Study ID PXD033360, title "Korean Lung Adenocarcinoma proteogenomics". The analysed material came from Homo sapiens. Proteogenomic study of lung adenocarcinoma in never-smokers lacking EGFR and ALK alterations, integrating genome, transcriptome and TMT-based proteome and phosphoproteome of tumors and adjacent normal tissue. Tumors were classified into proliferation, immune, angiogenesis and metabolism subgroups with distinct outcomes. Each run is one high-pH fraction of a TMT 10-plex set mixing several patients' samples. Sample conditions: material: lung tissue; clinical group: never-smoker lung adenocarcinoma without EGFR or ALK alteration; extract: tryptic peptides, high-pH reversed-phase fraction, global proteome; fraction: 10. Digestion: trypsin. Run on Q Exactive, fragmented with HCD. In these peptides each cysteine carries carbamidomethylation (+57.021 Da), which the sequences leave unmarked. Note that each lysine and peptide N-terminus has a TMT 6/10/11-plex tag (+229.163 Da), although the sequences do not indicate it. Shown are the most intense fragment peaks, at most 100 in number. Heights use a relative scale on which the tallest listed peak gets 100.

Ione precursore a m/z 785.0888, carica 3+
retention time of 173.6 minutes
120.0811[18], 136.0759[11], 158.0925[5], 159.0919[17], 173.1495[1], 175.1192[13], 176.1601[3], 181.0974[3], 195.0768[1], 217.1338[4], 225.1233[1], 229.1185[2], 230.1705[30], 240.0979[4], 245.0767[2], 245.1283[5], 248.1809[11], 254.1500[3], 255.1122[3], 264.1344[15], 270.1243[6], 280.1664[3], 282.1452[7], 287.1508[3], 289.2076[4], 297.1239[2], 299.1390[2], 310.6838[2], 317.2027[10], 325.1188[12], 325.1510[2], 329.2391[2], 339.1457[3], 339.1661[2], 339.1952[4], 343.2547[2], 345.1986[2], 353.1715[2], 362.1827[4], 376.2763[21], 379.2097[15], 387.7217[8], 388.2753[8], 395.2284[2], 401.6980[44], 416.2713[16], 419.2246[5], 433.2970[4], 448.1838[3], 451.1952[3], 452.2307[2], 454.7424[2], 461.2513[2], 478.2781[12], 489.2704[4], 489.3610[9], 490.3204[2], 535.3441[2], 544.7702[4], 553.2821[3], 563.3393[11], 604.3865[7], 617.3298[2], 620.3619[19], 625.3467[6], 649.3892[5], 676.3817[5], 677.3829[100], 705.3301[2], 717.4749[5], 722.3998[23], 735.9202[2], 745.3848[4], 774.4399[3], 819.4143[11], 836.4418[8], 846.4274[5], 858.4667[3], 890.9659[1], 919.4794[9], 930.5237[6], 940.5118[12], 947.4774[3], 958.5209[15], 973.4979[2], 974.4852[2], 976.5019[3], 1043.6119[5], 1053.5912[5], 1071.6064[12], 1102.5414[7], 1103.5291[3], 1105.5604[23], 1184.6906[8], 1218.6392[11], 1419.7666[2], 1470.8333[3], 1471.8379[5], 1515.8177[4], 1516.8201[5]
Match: SVFGGPPSLLWM[Oxidation]NPFVGFR
Reliability: fairly confident, 90%
PTMs: oxidation on M12 | Elemental formula: C110[13C]4H166N25[15N]O26S | Taxon: Homo sapiens | Order not shown by the fragments: P7-S8, W11-M12, G17-F18
Matched peaks:
b5 677.38
tag ion 230.17
y9-CH4SO 1105.56
y6 722.40
b4 620.36
immonium F 120.08
immonium W 159.09
b2 416.27
b8 958.52
int PPS-H2O 264.13
y3 379.21
y1 175.12
b8-H2O 940.51
y4 478.28
b9 1071.61
b3 563.34
y7-NH3 819.41
y10-CH4SO 1218.64
b1 317.20
y8-CH4SO 919.48
y7 836.44
a2 388.28
b10 1184.69
int PPS 282.15
a8 930.52
y5 625.35
b9-H2O 1053.59
y1-NH3 158.09
a5 649.39
a9 1043.61
y13-CH4SO isotope 1516.82
int PF 245.13
y3-NH3 362.18
y13-CH4SO 1515.82
a1 289.21
int PF-CO 217.13
b6 774.44
int GPPS 339.17
y4-NH3 461.25
int PPSL 395.23
a3 535.34